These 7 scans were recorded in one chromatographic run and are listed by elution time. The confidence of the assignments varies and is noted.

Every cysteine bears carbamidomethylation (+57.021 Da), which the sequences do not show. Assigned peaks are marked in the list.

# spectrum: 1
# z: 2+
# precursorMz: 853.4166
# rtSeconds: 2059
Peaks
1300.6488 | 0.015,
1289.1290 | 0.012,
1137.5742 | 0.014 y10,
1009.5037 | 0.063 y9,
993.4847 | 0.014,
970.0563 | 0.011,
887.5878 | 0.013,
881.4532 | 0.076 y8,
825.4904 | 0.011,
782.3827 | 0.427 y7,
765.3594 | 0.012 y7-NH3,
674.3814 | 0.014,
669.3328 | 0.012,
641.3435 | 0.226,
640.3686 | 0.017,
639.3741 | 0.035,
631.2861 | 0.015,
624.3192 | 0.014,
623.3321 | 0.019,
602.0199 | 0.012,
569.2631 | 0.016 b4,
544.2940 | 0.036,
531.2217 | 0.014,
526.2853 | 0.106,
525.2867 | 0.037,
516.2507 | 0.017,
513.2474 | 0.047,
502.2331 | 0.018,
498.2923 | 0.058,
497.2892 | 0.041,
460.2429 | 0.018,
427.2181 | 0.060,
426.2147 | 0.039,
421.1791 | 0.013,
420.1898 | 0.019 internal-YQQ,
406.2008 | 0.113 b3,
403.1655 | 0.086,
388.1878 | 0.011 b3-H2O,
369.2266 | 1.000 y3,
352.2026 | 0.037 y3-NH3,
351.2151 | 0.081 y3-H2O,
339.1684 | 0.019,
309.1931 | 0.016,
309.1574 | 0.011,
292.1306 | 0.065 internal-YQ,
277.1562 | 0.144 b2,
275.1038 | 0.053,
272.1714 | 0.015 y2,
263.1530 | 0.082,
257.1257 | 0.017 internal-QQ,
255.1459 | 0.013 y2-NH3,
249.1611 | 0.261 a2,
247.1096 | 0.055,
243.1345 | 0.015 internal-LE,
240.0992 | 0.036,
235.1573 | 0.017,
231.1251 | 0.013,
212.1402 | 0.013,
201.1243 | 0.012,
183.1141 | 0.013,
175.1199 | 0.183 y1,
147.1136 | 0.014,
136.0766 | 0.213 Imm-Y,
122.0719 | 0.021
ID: YLEYQQVPNSDPPR - 99%

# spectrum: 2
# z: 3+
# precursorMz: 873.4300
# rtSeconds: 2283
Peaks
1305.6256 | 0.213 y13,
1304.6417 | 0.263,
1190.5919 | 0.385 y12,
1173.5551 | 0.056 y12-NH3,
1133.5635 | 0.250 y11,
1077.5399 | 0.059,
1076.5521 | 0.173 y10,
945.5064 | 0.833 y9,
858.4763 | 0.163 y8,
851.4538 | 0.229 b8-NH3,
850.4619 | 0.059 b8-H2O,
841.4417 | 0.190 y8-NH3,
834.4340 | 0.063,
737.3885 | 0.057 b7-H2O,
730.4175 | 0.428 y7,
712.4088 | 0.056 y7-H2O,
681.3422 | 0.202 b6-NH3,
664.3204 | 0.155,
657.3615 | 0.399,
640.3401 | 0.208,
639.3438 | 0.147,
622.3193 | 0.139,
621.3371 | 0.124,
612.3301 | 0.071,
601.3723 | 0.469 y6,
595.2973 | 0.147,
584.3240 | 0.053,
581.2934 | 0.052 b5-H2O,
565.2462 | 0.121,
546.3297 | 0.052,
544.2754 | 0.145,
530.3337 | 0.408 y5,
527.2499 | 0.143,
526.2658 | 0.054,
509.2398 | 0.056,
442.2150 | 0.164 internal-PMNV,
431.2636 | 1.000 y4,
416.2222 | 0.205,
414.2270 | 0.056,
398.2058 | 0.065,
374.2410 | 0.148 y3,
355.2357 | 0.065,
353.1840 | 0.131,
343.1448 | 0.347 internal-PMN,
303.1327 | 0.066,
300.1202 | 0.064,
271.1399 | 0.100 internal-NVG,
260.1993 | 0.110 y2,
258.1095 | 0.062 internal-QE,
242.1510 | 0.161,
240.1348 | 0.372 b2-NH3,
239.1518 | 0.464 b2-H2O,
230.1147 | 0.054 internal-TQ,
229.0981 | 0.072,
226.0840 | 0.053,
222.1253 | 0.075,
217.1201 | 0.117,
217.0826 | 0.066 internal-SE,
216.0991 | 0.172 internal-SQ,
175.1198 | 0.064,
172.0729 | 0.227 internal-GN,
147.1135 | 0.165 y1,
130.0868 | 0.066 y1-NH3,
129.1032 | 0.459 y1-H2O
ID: QKPMNVGLSETQN[Deamidated]GGMSQEAVGNIK - 75%; alternatively QKPMNVGLSETQNGGMSQEAVGNIK via the M+1 peak - 20%; alternatively QKPMNVGLSETQ[Deamidated]NGGMSQEAVGNIK - 5%

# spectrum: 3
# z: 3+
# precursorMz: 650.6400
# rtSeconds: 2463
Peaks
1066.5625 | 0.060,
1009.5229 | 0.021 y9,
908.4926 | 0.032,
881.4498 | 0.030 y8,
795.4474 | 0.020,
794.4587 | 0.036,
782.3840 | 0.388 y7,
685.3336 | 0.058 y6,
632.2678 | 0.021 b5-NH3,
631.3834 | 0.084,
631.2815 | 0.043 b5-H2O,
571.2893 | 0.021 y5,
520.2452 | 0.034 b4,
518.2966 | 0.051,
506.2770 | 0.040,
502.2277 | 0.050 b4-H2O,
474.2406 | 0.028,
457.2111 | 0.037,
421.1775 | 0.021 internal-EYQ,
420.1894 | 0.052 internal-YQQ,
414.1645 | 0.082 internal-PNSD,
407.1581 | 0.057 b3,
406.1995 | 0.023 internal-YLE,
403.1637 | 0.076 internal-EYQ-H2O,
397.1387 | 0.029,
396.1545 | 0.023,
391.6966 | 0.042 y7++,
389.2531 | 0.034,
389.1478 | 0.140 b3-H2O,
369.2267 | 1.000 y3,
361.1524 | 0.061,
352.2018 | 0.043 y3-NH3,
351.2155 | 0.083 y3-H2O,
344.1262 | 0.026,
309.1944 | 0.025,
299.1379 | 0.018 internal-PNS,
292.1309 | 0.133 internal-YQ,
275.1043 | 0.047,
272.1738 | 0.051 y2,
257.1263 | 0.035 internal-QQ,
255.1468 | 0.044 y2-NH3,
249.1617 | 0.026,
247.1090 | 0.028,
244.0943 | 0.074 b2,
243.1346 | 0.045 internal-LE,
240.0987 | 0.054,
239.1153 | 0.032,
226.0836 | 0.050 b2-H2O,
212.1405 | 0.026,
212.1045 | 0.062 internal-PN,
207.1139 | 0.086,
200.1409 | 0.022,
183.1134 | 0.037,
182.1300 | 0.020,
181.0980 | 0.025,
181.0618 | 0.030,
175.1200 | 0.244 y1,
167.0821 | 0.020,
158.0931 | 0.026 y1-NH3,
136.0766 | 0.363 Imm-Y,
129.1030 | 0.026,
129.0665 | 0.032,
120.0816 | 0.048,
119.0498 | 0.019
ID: ENYLEYQQVPNSDPPR via the M+1 peak - 55%; alternatively ENYLEYQ[Deamidated]QVPNSDPPR - 30%; alternatively ENYLEYQQ[Deamidated]VPNSDPPR - 5%

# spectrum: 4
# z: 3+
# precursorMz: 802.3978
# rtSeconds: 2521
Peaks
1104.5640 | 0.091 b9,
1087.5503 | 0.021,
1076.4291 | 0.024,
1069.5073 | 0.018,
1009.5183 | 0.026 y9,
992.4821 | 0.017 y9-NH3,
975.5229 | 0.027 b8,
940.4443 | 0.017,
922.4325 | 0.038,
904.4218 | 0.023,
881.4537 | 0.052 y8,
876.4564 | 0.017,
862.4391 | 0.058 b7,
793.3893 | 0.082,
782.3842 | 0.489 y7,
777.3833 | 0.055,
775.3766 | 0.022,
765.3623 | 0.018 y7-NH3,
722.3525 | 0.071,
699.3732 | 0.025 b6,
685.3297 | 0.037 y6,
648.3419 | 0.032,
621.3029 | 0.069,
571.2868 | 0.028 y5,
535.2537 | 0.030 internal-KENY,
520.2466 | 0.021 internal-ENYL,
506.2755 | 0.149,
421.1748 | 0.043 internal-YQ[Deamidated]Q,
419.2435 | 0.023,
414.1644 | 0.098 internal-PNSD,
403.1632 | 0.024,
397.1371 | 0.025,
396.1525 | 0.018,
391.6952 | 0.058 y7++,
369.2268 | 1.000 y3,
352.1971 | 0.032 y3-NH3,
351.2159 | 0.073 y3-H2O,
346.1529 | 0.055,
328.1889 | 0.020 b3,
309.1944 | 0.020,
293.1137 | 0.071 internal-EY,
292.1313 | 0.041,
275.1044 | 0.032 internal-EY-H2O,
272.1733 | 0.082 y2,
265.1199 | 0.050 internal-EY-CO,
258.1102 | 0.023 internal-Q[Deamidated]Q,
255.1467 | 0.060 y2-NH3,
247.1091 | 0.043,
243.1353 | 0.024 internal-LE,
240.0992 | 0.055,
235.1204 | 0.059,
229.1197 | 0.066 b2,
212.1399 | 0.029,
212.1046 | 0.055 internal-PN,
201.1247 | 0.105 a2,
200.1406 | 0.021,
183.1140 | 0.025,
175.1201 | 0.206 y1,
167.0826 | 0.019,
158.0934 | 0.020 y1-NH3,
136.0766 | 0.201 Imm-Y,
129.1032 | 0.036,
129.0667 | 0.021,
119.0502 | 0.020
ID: DLVKENYLEYQ[Deamidated]QVPNSDPPR - 70%; alternatively DLVKENYLEYQQVPNSDPPR via the M+1 peak - 25%; alternatively DLVKENYLEYQQ[Deamidated]VPNSDPPR - 5%

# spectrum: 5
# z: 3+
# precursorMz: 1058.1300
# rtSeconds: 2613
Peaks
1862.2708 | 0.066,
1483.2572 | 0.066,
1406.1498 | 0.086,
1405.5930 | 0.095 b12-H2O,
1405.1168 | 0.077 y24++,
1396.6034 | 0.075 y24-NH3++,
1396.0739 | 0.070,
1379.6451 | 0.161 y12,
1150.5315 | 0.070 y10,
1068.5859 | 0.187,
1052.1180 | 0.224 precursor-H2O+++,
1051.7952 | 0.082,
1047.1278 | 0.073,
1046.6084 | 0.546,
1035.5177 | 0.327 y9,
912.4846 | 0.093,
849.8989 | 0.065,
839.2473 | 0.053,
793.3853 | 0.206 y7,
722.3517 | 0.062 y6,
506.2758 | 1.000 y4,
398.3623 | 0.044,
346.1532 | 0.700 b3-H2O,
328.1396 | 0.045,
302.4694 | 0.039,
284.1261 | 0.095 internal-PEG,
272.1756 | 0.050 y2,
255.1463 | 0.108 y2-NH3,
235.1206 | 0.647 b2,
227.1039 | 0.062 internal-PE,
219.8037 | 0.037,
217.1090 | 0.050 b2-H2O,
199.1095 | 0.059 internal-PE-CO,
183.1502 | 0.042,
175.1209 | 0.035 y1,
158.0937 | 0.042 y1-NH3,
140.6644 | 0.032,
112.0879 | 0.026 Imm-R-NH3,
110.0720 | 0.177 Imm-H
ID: HPEGVN[Deamidated]DQMEERPICTQDLEATDSFPR - 35%; alternatively HPEGVNDQ[Deamidated]MEERPICTQDLEATDSFPR - 25%; alternatively HPEGVNDQMEERPICTQDLEATDSFPR via the M+1 peak - 20%

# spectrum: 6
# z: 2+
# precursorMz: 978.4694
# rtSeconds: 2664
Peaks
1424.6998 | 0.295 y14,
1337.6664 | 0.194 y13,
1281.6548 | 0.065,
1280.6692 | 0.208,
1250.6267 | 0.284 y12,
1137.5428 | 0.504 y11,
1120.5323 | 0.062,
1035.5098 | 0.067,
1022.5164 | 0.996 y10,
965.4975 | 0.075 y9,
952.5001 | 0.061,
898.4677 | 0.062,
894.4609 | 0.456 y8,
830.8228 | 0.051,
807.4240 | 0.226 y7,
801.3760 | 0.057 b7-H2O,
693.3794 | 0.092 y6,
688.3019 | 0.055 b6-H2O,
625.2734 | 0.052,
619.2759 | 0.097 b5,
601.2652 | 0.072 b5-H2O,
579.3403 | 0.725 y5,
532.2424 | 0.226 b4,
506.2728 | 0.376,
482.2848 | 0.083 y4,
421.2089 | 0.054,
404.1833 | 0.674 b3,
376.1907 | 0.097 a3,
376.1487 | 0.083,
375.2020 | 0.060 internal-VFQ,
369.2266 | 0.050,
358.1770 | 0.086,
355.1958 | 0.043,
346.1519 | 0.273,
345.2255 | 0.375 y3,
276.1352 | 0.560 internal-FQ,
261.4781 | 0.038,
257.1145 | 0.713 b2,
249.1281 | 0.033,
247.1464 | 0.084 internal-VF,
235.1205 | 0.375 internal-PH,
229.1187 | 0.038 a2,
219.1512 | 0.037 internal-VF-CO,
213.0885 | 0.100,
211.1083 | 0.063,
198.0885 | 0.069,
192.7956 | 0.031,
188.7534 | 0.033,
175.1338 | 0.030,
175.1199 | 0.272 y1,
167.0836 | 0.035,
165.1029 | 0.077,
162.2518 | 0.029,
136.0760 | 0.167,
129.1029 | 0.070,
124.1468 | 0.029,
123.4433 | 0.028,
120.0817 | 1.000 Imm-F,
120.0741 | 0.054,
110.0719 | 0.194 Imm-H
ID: [Acetyl]-DVFQSSLDGASNNPHGLR - 99%

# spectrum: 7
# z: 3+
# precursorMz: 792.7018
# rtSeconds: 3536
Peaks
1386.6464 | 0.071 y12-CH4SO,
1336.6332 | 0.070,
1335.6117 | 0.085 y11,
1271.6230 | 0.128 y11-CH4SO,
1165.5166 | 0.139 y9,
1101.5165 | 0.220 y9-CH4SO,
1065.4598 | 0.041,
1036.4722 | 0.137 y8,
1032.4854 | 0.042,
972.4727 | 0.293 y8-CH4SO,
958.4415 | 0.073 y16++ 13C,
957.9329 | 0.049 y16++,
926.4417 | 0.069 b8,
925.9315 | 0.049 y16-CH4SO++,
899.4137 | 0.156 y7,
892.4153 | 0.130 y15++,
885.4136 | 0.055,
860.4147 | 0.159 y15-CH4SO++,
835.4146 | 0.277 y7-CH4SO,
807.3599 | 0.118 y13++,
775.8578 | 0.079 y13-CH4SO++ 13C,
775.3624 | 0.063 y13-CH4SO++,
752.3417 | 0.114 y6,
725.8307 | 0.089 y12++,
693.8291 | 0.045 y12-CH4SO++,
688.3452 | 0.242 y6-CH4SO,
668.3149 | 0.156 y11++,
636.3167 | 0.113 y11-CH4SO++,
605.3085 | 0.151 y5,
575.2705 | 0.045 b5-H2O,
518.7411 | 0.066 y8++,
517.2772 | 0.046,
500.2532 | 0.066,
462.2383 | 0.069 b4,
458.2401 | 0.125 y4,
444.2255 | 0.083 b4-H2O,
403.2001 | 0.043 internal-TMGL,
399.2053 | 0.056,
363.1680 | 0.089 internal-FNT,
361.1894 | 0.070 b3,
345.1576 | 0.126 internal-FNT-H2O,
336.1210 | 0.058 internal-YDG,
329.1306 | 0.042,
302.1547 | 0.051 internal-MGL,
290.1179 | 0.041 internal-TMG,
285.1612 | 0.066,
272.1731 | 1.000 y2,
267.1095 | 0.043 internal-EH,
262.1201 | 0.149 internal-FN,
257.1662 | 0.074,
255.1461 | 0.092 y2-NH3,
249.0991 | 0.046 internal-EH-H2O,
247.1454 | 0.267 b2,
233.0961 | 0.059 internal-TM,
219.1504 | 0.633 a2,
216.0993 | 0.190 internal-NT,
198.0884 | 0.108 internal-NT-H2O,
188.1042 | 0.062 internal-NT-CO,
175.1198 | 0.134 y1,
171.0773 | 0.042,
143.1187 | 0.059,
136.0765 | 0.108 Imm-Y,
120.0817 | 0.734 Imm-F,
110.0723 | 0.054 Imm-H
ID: VFNTMGLYDGIEHFM[Oxidation]FGEPR - 99%

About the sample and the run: The specimen is from Homo sapiens. Digestion was done with trypsin. Fragmentation used: HCD.